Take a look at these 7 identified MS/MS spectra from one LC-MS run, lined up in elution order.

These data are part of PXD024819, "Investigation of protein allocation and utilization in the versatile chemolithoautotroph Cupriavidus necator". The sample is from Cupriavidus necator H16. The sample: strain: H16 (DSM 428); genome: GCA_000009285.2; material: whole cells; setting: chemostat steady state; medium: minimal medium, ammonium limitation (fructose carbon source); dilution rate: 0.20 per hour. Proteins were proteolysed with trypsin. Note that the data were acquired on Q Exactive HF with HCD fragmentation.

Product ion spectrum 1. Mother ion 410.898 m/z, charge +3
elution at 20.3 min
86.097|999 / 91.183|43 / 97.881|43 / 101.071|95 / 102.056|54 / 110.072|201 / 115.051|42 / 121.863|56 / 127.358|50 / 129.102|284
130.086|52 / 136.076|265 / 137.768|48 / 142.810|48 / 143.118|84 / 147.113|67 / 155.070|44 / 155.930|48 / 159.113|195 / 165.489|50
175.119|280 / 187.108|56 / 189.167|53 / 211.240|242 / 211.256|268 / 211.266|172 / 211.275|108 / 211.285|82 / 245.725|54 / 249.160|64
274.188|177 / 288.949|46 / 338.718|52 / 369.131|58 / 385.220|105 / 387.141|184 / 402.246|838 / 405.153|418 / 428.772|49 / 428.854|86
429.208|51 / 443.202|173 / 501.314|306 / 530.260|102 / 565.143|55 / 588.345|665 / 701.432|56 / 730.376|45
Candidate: TNKGELSVQVR
Assignment confidence: confident
Molecular formula: C51H91N17O18
Peak annotations:
86.097|999 "imm(L/I)" / 91.183|43 "n/a" / 97.881|43 "n/a" / 101.071|95 "imm(Q)" / 102.056|54 "imm(E)" / 110.072|201 "n/a" / 115.051|42 "n/a" / 121.863|56 "n/a" / 127.358|50 "n/a" / 129.102|284 "n/a"
130.086|52 "n/a" / 136.076|265 "n/a" / 137.768|48 "n/a" / 142.810|48 "n/a" / 143.118|84 "n/a" / 147.113|67 "n/a" / 155.070|44 "n/a" / 155.930|48 "n/a" / 159.113|195 "int SV-28" / 165.489|50 "n/a"
175.119|280 "y(1)" / 187.108|56 "int SV" / 189.167|53 "n/a" / 211.240|242 "n/a" / 211.256|268 "n/a" / 211.266|172 "n/a" / 211.275|108 "n/a" / 211.285|82 "n/a" / 245.725|54 "n/a" / 249.160|64 "n/a"
274.188|177 "y(2)" / 288.949|46 "n/a" / 338.718|52 "n/a" / 369.131|58 "n/a" / 385.220|105 "y(3)-17" / 387.141|184 "n/a" / 402.246|838 "y(3)" / 405.153|418 "n/a" / 428.772|49 "n/a" / 428.854|86 "n/a"
429.208|51 "int NKGE" / 443.202|173 "n/a" / 501.314|306 "y(4)" / 530.260|102 "b(5)" / 565.143|55 "n/a" / 588.345|665 "y(5)" / 701.432|56 "y(6)" / 730.376|45 "b(7)"

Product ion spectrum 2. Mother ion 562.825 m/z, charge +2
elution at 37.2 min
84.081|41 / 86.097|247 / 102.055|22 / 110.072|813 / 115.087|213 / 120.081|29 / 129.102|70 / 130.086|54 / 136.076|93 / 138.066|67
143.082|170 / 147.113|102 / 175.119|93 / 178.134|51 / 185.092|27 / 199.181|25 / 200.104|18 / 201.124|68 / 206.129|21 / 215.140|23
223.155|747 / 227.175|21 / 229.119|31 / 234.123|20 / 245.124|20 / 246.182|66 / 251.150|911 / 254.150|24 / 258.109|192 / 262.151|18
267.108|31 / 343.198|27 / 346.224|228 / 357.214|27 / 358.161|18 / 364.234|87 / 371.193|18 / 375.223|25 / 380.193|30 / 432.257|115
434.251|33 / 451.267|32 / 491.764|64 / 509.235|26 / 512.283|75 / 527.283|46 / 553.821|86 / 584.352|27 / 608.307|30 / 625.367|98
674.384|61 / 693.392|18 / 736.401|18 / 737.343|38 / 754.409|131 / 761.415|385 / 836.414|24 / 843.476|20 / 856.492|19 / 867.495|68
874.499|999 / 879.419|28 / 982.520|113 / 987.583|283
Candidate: HLLSIEGLSR
Assignment confidence: confident
Molecular formula: C49H85N15O15
Peak annotations:
84.081|41 "n/a" / 86.097|247 "imm(L/I)" / 102.055|22 "imm(E)" / 110.072|813 "imm(H)" / 115.087|213 "n/a" / 120.081|29 "n/a" / 129.102|70 "n/a" / 130.086|54 "n/a" / 136.076|93 "n/a" / 138.066|67 "n/a"
143.082|170 "n/a" / 147.113|102 "n/a" / 175.119|93 "y(1)" / 178.134|51 "n/a" / 185.092|27 "n/a" / 199.181|25 "int LL-28" / 200.104|18 "n/a" / 201.124|68 "int LS" / 206.129|21 "n/a" / 215.140|23 "n/a"
223.155|747 "a(2)" / 227.175|21 "int LL" / 229.119|31 "n/a" / 234.123|20 "n/a" / 245.124|20 "y(2)-17" / 246.182|66 "n/a" / 251.150|911 "b(2)" / 254.150|24 "n/a" / 258.109|192 "n/a" / 262.151|18 "y(2)"
267.108|31 "n/a" / 343.198|27 "n/a" / 346.224|228 "b(3)-18" / 357.214|27 "n/a" / 358.161|18 "n/a" / 364.234|87 "b(3)" / 371.193|18 "n/a" / 375.223|25 "n/a" / 380.193|30 "n/a" / 432.257|115 "y(4)"
434.251|33 "n/a" / 451.267|32 "b(4)" / 491.764|64 "n/a" / 509.235|26 "n/a" / 512.283|75 "n/a" / 527.283|46 "n/a" / 553.821|86 "parent-18^2" / 584.352|27 "n/a" / 608.307|30 "n/a" / 625.367|98 "n/a"
674.384|61 "y(6)" / 693.392|18 "b(6)" / 736.401|18 "n/a" / 737.343|38 "n/a" / 754.409|131 "n/a" / 761.415|385 "y(7)" / 836.414|24 "n/a" / 843.476|20 "n/a" / 856.492|19 "y(8)-18" / 867.495|68 "n/a"
874.499|999 "y(8)" / 879.419|28 "n/a" / 982.520|113 "n/a" / 987.583|283 "y(9)"

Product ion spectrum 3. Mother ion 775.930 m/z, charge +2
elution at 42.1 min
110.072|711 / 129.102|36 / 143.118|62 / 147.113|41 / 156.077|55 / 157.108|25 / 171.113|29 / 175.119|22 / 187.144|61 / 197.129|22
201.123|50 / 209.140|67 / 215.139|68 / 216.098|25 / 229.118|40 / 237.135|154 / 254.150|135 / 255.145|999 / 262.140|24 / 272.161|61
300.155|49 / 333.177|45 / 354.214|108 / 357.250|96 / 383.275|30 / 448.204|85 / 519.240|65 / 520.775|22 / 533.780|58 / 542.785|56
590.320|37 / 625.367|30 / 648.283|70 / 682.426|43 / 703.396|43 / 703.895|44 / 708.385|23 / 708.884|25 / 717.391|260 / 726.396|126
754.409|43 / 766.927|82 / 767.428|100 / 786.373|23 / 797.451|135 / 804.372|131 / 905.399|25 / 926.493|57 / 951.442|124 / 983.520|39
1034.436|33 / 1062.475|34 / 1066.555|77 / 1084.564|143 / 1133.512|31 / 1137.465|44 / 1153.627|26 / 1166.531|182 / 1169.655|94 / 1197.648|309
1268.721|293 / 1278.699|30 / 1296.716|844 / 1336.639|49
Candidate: RIILGEDEGTLVHV
Assignment confidence: confident
Molecular formula: C68H115N19O22
Peak annotations:
110.072|711 "imm(H)" / 129.102|36 "n/a" / 143.118|62 "int LG-28" / 147.113|41 "n/a" / 156.077|55 "n/a" / 157.108|25 "n/a" / 171.113|29 "int LG" / 175.119|22 "n/a" / 187.144|61 "int TL-28" / 197.129|22 "int TL-18"
201.123|50 "n/a" / 209.140|67 "n/a" / 215.139|68 "int TL" / 216.098|25 "n/a" / 229.118|40 "n/a" / 237.135|154 "y(2)-18" / 254.150|135 "int GTL-18" / 255.145|999 "y(2)" / 262.140|24 "n/a" / 272.161|61 "int GTL"
300.155|49 "int LGE" / 333.177|45 "n/a" / 354.214|108 "y(3)" / 357.250|96 "n/a" / 383.275|30 "b(3)" / 448.204|85 "n/a" / 519.240|65 "n/a" / 520.775|22 "n/a" / 533.780|58 "b(10)-18^2" / 542.785|56 "b(10)^2"
590.320|37 "b(11)-18^2" / 625.367|30 "y(6)" / 648.283|70 "n/a" / 682.426|43 "b(6)" / 703.396|43 "n/a" / 703.895|44 "n/a" / 708.385|23 "b(13)-18^2" / 708.884|25 "b(13)-17^2" / 717.391|260 "b(13)^2" / 726.396|126 "n/a"
754.409|43 "y(7)" / 766.927|82 "parent-18^2" / 767.428|100 "parent-18^2+i" / 786.373|23 "n/a" / 797.451|135 "b(7)" / 804.372|131 "n/a" / 905.399|25 "n/a" / 926.493|57 "b(8)" / 951.442|124 "n/a" / 983.520|39 "b(9)"
1034.436|33 "n/a" / 1062.475|34 "n/a" / 1066.555|77 "b(10)-18" / 1084.564|143 "b(10)" / 1133.512|31 "n/a" / 1137.465|44 "n/a" / 1153.627|26 "n/a" / 1166.531|182 "n/a" / 1169.655|94 "a(11)" / 1197.648|309 "b(11)"
1268.721|293 "a(12)" / 1278.699|30 "b(12)-18" / 1296.716|844 "b(12)" / 1336.639|49 "n/a"

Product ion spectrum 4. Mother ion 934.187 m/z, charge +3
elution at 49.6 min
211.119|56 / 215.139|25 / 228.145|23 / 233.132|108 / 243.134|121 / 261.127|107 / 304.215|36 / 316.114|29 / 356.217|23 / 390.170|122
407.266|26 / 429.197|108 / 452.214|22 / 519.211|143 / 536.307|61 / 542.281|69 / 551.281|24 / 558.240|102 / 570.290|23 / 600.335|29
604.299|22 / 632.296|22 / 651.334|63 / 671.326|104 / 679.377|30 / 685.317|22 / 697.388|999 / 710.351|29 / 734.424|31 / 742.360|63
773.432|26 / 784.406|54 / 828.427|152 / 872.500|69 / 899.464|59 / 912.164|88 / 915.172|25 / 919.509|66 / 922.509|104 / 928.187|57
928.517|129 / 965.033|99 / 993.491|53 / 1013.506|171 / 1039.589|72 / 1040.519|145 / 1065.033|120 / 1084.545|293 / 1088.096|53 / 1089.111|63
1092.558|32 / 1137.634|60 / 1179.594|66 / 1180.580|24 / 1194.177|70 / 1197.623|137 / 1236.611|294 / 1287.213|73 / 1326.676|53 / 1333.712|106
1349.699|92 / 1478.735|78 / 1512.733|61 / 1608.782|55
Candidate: ARGEIVFVPTIQRPSLALEVQAYSR
Assignment confidence: fairly confident
Molecular formula: C126H206N36O36
Peak annotations:
211.119|56 "b(2)-17" / 215.139|25 "n/a" / 228.145|23 "b(2)" / 233.132|108 "n/a" / 243.134|121 "n/a" / 261.127|107 "n/a" / 304.215|36 "n/a" / 316.114|29 "n/a" / 356.217|23 "n/a" / 390.170|122 "n/a"
407.266|26 "n/a" / 429.197|108 "n/a" / 452.214|22 "n/a" / 519.211|143 "n/a" / 536.307|61 "n/a" / 542.281|69 "n/a" / 551.281|24 "n/a" / 558.240|102 "n/a" / 570.290|23 "n/a" / 600.335|29 "n/a"
604.299|22 "n/a" / 632.296|22 "n/a" / 651.334|63 "n/a" / 671.326|104 "n/a" / 679.377|30 "n/a" / 685.317|22 "n/a" / 697.388|999 "n/a" / 710.351|29 "n/a" / 734.424|31 "b(13)^2" / 742.360|63 "n/a"
773.432|26 "b(7)" / 784.406|54 "n/a" / 828.427|152 "n/a" / 872.500|69 "b(8)" / 899.464|59 "n/a" / 912.164|88 "n/a" / 915.172|25 "n/a" / 919.509|66 "n/a" / 922.509|104 "n/a" / 928.187|57 "parent-18^3"
928.517|129 "parent-17^3" / 965.033|99 "y(17)^2" / 993.491|53 "n/a" / 1013.506|171 "n/a" / 1039.589|72 "b(19)^2" / 1040.519|145 "n/a" / 1065.033|120 "n/a" / 1084.545|293 "n/a" / 1088.096|53 "y(19)^2" / 1089.111|63 "n/a"
1092.558|32 "n/a" / 1137.634|60 "y(20)^2" / 1179.594|66 "n/a" / 1180.580|24 "n/a" / 1194.177|70 "y(21)^2" / 1197.623|137 "n/a" / 1236.611|294 "n/a" / 1287.213|73 "y(23)^2" / 1326.676|53 "n/a" / 1333.712|106 "y(12)"
1349.699|92 "n/a" / 1478.735|78 "n/a" / 1512.733|61 "n/a" / 1608.782|55 "n/a"
Further peaks fit a co-eluting peptide: IEIDAELANAMPPEQVK, 2+, precursor 934.48. Ions: b(2) at 243.134, b(3) at 356.217, b(5) at 542.281, y(5) at 600.335, b(6) at 671.326, y(6) at 697.388, b(7) at 784.406, y(7) at 828.427, y(8) at 899.464, y(9) at 1013.506, y(10) at 1084.545, y(11) at 1197.623, y(12) at 1326.676, y(14) at 1512.733

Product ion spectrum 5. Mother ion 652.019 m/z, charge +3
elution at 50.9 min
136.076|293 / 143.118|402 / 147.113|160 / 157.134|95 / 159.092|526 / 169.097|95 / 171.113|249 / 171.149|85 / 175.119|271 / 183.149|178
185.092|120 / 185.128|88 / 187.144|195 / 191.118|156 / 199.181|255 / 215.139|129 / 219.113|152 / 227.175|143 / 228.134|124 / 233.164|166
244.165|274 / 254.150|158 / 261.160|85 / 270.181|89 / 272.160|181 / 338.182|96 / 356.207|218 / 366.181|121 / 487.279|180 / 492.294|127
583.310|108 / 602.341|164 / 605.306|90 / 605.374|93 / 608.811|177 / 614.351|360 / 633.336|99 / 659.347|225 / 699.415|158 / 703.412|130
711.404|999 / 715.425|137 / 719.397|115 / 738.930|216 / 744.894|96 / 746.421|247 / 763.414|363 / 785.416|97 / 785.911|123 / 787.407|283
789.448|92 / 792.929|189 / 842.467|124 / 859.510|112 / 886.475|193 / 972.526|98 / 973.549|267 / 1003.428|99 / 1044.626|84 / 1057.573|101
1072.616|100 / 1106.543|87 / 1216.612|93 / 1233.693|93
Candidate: GLTLGMKLENWPPAGLEK
Assignment confidence: fairly confident
Molecular formula: C89H144N22O25S
Peak annotations:
136.076|293 "n/a" / 143.118|402 "a(2)" / 147.113|160 "y(1)" / 157.134|95 "n/a" / 159.092|526 "imm(W)" / 169.097|95 "n/a" / 171.113|249 "b(2)" / 171.149|85 "n/a" / 175.119|271 "n/a" / 183.149|178 "n/a"
185.092|120 "n/a" / 185.128|88 "n/a" / 187.144|195 "n/a" / 191.118|156 "n/a" / 199.181|255 "n/a" / 215.139|129 "n/a" / 219.113|152 "n/a" / 227.175|143 "n/a" / 228.134|124 "n/a" / 233.164|166 "n/a"
244.165|274 "a(3)" / 254.150|158 "b(3)-18" / 261.160|85 "n/a" / 270.181|89 "n/a" / 272.160|181 "b(3)" / 338.182|96 "n/a" / 356.207|218 "y(7)^2" / 366.181|121 "n/a" / 487.279|180 "n/a" / 492.294|127 "n/a"
583.310|108 "n/a" / 602.341|164 "n/a" / 605.306|90 "n/a" / 605.374|93 "n/a" / 608.811|177 "n/a" / 614.351|360 "y(6)" / 633.336|99 "n/a" / 659.347|225 "n/a" / 699.415|158 "n/a" / 703.412|130 "n/a"
711.404|999 "y(7)" / 715.425|137 "n/a" / 719.397|115 "n/a" / 738.930|216 "n/a" / 744.894|96 "n/a" / 746.421|247 "n/a" / 763.414|363 "n/a" / 785.416|97 "y(14)^2" / 785.911|123 "y(14)^2+i" / 787.407|283 "n/a"
789.448|92 "n/a" / 792.929|189 "n/a" / 842.467|124 "n/a" / 859.510|112 "n/a" / 886.475|193 "n/a" / 972.526|98 "n/a" / 973.549|267 "n/a" / 1003.428|99 "n/a" / 1044.626|84 "n/a" / 1057.573|101 "b(10)"
1072.616|100 "n/a" / 1106.543|87 "n/a" / 1216.612|93 "n/a" / 1233.693|93 "n/a"

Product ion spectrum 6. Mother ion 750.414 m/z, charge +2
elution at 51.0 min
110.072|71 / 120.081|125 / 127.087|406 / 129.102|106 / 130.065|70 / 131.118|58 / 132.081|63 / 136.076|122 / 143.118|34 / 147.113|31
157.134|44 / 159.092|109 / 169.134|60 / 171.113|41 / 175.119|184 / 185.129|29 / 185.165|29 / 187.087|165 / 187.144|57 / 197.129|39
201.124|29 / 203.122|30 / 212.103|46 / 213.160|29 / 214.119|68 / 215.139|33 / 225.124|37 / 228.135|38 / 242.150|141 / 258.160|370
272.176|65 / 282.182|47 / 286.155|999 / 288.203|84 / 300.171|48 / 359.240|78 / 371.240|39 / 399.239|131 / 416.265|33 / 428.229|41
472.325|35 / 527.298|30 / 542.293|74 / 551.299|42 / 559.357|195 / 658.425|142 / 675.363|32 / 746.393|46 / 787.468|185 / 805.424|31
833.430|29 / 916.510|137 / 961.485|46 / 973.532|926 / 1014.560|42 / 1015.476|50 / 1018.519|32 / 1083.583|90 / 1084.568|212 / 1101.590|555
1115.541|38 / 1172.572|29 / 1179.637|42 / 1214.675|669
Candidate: VWLQGEEVSLAIR
Assignment confidence: confident
Molecular formula: C68H110N18O20
Peak annotations:
110.072|71 "n/a" / 120.081|125 "n/a" / 127.087|406 "n/a" / 129.102|106 "n/a" / 130.065|70 "n/a" / 131.118|58 "n/a" / 132.081|63 "n/a" / 136.076|122 "n/a" / 143.118|34 "n/a" / 147.113|31 "n/a"
157.134|44 "int LA-28" / 159.092|109 "imm(W)" / 169.134|60 "n/a" / 171.113|41 "n/a" / 175.119|184 "y(1)" / 185.129|29 "int LA" / 185.165|29 "n/a" / 187.087|165 "n/a" / 187.144|57 "n/a" / 197.129|39 "n/a"
201.124|29 "int SL" / 203.122|30 "n/a" / 212.103|46 "n/a" / 213.160|29 "n/a" / 214.119|68 "n/a" / 215.139|33 "n/a" / 225.124|37 "n/a" / 228.135|38 "n/a" / 242.150|141 "int LQ" / 258.160|370 "a(2)"
272.176|65 "int WL-28" / 282.182|47 "n/a" / 286.155|999 "b(2)" / 288.203|84 "y(2)" / 300.171|48 "int WL" / 359.240|78 "y(3)" / 371.240|39 "a(3)" / 399.239|131 "b(3)" / 416.265|33 "n/a" / 428.229|41 "int WLQ"
472.325|35 "y(4)" / 527.298|30 "b(4)" / 542.293|74 "y(10)-18^2" / 551.299|42 "y(10)^2" / 559.357|195 "y(5)" / 658.425|142 "y(6)" / 675.363|32 "n/a" / 746.393|46 "n/a" / 787.468|185 "y(7)" / 805.424|31 "n/a"
833.430|29 "n/a" / 916.510|137 "y(8)" / 961.485|46 "n/a" / 973.532|926 "y(9)" / 1014.560|42 "n/a" / 1015.476|50 "n/a" / 1018.519|32 "n/a" / 1083.583|90 "y(10)-18" / 1084.568|212 "y(10)-17" / 1101.590|555 "y(10)"
1115.541|38 "n/a" / 1172.572|29 "n/a" / 1179.637|42 "n/a" / 1214.675|669 "y(11)"

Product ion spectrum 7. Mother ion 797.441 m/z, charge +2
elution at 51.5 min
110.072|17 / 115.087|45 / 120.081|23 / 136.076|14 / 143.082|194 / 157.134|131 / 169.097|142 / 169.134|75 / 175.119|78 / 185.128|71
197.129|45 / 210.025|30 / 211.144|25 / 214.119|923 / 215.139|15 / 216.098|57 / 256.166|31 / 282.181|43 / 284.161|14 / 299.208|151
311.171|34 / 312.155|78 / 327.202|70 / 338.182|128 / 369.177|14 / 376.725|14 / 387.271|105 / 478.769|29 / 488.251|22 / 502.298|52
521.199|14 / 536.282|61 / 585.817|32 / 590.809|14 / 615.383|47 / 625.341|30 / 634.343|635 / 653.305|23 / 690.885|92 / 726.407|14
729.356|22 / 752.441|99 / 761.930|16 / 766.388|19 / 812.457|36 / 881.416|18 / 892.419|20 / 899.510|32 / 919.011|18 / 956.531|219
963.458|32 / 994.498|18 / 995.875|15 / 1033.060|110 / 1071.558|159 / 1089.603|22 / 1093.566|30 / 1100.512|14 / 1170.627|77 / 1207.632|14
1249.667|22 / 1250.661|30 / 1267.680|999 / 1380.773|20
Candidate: AAALPVDGFHIDLVR
Assignment confidence: confident
Molecular formula: C73H116N20O20
Peak annotations:
110.072|17 "imm(H)" / 115.087|45 "a(2)" / 120.081|23 "imm(F)" / 136.076|14 "n/a" / 143.082|194 "b(2)" / 157.134|131 "int AL-28" / 169.097|142 "n/a" / 169.134|75 "int PV-28" / 175.119|78 "y(1)" / 185.128|71 "int AL"
197.129|45 "int PV" / 210.025|30 "n/a" / 211.144|25 "int LP" / 214.119|923 "b(3)" / 215.139|15 "n/a" / 216.098|57 "n/a" / 256.166|31 "int AAL" / 282.181|43 "int ALP" / 284.161|14 "n/a" / 299.208|151 "a(4)"
311.171|34 "n/a" / 312.155|78 "int PVD" / 327.202|70 "b(4)" / 338.182|128 "n/a" / 369.177|14 "int PVDG" / 376.725|14 "n/a" / 387.271|105 "y(3)" / 478.769|29 "y(8)^2" / 488.251|22 "n/a" / 502.298|52 "y(4)"
521.199|14 "n/a" / 536.282|61 "y(9)^2" / 585.817|32 "y(10)^2" / 590.809|14 "n/a" / 615.383|47 "y(5)" / 625.341|30 "y(11)-18^2" / 634.343|635 "y(11)^2" / 653.305|23 "int PVDGFH" / 690.885|92 "y(12)^2" / 726.407|14 "y(13)^2"
729.356|22 "n/a" / 752.441|99 "y(6)" / 761.930|16 "n/a" / 766.388|19 "n/a" / 812.457|36 "n/a" / 881.416|18 "n/a" / 892.419|20 "n/a" / 899.510|32 "y(7)" / 919.011|18 "n/a" / 956.531|219 "y(8)"
963.458|32 "n/a" / 994.498|18 "n/a" / 995.875|15 "n/a" / 1033.060|110 "n/a" / 1071.558|159 "y(9)" / 1089.603|22 "n/a" / 1093.566|30 "n/a" / 1100.512|14 "n/a" / 1170.627|77 "y(10)" / 1207.632|14 "n/a"
1249.667|22 "y(11)-18" / 1250.661|30 "y(11)-17" / 1267.680|999 "y(11)" / 1380.773|20 "y(12)"